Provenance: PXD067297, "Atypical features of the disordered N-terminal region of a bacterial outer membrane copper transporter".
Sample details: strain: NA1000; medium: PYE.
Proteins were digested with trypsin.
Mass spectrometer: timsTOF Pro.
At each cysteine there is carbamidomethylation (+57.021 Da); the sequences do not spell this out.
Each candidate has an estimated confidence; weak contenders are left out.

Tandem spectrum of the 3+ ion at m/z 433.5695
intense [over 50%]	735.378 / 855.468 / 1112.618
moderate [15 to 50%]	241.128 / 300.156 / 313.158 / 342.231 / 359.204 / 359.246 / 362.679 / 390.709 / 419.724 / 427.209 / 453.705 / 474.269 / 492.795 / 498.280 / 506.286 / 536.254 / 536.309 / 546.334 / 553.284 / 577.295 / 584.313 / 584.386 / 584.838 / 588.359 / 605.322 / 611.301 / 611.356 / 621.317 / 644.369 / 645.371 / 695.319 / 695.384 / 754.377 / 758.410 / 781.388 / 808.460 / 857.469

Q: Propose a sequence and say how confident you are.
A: WTRPNGLDIAR
ID confidence: 99%

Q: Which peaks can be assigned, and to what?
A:
  300.156 internal DIA
  359.246 y3
  419.724 y8-NH3(2+)
  427.209 b3-NH3
  474.269 y4
  506.286 y9(2+)
  644.369 y6
  695.319 b6-NH3
  758.410 y7
  855.468 y8
  1112.618 y10

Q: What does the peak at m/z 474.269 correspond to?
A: m/z: 474.269 | Ion: y4 | Description: the last 4 residues (DIAR), charge 1+

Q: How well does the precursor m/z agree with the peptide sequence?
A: Error in ppm: -1.9 (calculated m/z 433.5703).

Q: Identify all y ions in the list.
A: y3, y4, y6, y7, y8, y9 and y10.

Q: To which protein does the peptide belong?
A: Gamma-glutamyl phosphate reductase (proA, Q9A2X6), residues 96 to 106.